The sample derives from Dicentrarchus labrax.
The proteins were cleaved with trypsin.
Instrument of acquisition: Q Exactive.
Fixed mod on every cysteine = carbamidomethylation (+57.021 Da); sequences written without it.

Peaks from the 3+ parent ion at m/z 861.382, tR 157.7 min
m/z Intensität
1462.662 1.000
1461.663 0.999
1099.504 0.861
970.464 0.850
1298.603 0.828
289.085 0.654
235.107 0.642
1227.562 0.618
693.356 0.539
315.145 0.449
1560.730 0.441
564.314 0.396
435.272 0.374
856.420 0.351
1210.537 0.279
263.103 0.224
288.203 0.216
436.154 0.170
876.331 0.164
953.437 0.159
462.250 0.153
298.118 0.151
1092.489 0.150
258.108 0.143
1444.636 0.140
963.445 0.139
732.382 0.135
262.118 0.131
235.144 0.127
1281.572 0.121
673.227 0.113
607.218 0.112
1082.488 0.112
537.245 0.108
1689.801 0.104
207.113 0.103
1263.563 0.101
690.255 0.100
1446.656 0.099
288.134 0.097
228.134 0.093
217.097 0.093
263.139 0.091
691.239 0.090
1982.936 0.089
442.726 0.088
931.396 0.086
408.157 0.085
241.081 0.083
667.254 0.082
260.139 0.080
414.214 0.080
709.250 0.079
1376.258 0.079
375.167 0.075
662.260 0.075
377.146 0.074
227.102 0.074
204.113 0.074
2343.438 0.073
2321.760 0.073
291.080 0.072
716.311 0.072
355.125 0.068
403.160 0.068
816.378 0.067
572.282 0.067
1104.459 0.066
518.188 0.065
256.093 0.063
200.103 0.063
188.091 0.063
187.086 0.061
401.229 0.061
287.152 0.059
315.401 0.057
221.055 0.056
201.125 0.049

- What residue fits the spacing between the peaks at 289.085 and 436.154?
  With a residue mass of 147.068, phenylalanine (F) matches the gap of 147.069.

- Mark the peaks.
  288.203 [y2], 435.272 [y3], 564.314 [y4], 693.356 [y5], 856.420 [y6], 970.464 [y7], 1099.504 [y8], 1227.562 [y9], 1298.603 [y10], 1461.663 [y11], 1560.730 [y12], 289.085 [b2], 436.154 [b3], 607.218 [b5], 953.437 [y7-NH3], 1082.488 [y8-NH3], 1210.537 [y9-NH3], 1281.572 [y10-NH3], 1444.636 [y11-NH3], 690.255 [b6-H2O], 691.239 [b6-NH3], 876.331 [b7-H2O], 408.157 [a3], 200.103 [int(AQ)], 207.113 [int(YA-CO)], 228.134 [int(QV)], 235.107 [int(YA)], 235.144 [int(VY-CO)], 258.108 [int(QE)], 260.139 [int(TW-CO)], 262.118 [int(FN)], 263.103 [int(DF)], 263.139 [int(VY)], 287.152 [int(WQ-CO)], 288.134 [int(TW)], 315.145 [int(WQ)], 377.146 [int(DFN)], 414.214 [int(WQV)], 1462.662 [y11 isotope]

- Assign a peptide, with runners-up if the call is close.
  [Acetyl]-MDFNGTWQVYAQENYEEFLR, near certain

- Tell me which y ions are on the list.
  y2, y3, y4, y5, y6, y7, y8, y9, y10, y11 and y12.